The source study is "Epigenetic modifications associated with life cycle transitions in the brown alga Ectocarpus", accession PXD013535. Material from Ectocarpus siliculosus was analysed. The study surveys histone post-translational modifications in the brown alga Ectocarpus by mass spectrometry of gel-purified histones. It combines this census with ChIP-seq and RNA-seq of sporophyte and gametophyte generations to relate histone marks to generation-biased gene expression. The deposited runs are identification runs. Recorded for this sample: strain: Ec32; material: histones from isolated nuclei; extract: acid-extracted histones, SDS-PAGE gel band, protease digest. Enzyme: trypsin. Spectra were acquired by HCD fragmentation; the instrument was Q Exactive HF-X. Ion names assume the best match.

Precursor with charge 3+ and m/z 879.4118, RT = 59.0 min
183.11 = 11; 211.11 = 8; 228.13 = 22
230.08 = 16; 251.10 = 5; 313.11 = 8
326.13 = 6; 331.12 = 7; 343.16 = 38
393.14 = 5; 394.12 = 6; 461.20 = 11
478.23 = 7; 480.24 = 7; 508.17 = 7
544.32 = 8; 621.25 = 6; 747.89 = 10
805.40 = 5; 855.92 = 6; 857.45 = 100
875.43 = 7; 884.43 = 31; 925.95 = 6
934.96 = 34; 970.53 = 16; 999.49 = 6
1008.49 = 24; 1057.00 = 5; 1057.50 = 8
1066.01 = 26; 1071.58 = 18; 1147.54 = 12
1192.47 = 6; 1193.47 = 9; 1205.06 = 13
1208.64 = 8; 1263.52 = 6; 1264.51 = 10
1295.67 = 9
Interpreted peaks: y5 (544.32); y8 (857.45); y9 (970.53); y10 (1071.58); y11 (1208.64); y12 (1295.67); y15++ (747.89); y16++ (805.40); y17++ (855.92); y18++ (884.43); y19++ (934.96); y20++ (1008.49); y21++ (1066.01); y22++ (1147.54); y23++ (1205.06); b2 (228.13); b3 (343.16); b5 (621.25); y18-H2O++ (875.43); y19-H2O++ (925.95); y20-H2O++ (999.49); y21-H2O++ (1057.00); y21-NH3++ (1057.50); b2-NH3 (211.11); b3-NH3 (326.13); internal-ND (230.08); internal-NDY (393.14); internal-DYD (394.12); internal-NDYD (508.17)
Peptide call: LNDYDFTGTDAGASHTIPSEAGQIR 0.99
Mods: none
Elemental formula: C112H170N32O42
Theoretical neutral mass: 2635.2150 Da
Intensity explained: 84%
Source protein: Translation initiation factor 5A C-terminal domain-containing protein (Esi_0000_0612, D8LBS0)
Location: 45-69
Taxon: Ectocarpus siliculosus
Neutral mass: 2635.214 Da